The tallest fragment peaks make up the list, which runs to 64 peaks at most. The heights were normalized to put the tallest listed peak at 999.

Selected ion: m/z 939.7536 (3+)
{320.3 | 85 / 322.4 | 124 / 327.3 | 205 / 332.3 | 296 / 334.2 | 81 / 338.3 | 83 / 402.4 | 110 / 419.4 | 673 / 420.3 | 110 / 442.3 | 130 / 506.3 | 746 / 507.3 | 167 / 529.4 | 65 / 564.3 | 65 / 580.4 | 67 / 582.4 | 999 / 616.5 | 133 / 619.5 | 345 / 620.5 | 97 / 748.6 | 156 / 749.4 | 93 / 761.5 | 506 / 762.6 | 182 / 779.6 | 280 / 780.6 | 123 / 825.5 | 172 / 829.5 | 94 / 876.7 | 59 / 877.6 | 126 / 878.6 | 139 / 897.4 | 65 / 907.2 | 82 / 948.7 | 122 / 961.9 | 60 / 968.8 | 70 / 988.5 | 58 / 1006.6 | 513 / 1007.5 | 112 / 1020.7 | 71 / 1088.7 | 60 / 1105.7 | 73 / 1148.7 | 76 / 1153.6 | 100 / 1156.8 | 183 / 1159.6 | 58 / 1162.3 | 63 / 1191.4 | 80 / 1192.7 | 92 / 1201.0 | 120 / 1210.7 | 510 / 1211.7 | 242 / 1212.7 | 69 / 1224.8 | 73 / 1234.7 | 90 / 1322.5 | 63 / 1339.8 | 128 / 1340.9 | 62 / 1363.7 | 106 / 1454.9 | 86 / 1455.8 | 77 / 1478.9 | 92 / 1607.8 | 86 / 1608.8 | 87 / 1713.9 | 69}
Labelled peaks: 506.3 is y4, 419.4 is y3, 1006.6 is y8, 1210.7 is y10, 761.5 is b4-H2O, 619.5 is y5, 779.6 is b4, 1211.7 is y10 isotope, 1156.8 is b18(2+), 762.6 is b4-H2O isotope, 507.3 is y4 isotope, 748.6 is y6, 616.5 is b3, 442.3 is b1, 1339.8 is y11, 877.6 is y7, 322.4 is y2, 780.6 is b4 isotope, 1007.5 is y8 isotope, 420.3 is y3 isotope, 402.4 is y3-NH3, 1363.7 is b10, 1153.6 is y9, 620.5 is y5 isotope, 749.4 is y6 isotope, 1478.9 is b11, 1192.7 is y10-H2O, 1234.7 is b9, 1608.8 is b12 isotope, 1607.8 is b12, 1191.4 is b19-H2O(2+), 1105.7 is b8, 529.4 is b2, 1340.9 is y11 isotope, 1088.7 is b8-NH3, 876.7 is b5
Proposed peptides:
1) (itraq8)-HSSYPAGTEEDEGM(ox)EEELSPFR 99%
PTMs: an iTRAQ 8-plex tag on the N-terminus and oxidation on M14 | Calculated monoisotopic mass: 2816.2390 Da | Share of listed intensity explained: 66% | Bond coverage: 18 of 21 | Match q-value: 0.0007 | Protein: Bcl2-associated agonist of cell death (Bad, O35147) | Protein positions: 111-132 | Neutral mass: 2816.239 Da

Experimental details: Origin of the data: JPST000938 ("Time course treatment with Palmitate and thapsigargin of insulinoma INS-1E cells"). Species: Rattus rattus. The sample was digested using trypsin. Setup: LTQ Orbitrap Velos, CID. Low-resolution MS/MS; allow 0.5 m/z on fragment masses.